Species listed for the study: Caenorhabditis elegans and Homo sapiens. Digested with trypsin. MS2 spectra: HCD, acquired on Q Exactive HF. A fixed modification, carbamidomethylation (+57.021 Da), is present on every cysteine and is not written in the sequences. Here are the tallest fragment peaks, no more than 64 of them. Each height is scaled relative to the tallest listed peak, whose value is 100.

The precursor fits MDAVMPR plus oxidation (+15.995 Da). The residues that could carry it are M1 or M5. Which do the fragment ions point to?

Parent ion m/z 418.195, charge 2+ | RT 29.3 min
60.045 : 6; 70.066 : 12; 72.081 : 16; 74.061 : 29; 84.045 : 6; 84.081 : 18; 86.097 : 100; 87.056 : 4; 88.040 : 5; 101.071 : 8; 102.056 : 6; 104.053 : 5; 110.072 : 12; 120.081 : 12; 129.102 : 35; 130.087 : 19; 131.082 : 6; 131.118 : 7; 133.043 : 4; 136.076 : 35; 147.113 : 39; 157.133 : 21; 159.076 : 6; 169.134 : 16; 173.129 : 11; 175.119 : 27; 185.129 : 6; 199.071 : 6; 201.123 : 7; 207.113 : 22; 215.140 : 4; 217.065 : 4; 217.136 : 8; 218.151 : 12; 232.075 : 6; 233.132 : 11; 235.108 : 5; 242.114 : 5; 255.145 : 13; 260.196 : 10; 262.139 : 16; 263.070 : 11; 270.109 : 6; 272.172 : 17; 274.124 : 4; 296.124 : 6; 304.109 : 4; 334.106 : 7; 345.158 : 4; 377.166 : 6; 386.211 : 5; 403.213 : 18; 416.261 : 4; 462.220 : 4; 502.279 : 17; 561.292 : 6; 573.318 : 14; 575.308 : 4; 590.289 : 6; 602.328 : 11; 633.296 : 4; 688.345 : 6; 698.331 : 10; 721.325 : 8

It is M1, and not M5, that fits y(3)+ at 403.213, y(4)+ at 502.279 and y(5)+ at 573.318. Modification site M1, peptide M(ox)DAVMPR.

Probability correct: 99%
Assignments: imm(P) (70.066); imm(V) (72.081); imm(D) (88.040); imm(M) (104.053); y(1)+ (175.119); b(2)-CH4SO+ (199.071); y(2)-NH3+ (255.145); b(2)+ (263.070); b(3)-CH4SO+ (270.109); y(2)+ (272.172); b(3)+ (334.106); y(3)+ (403.213); y(4)+ (502.279); y(5)+ (573.318); y(6)+ (688.345)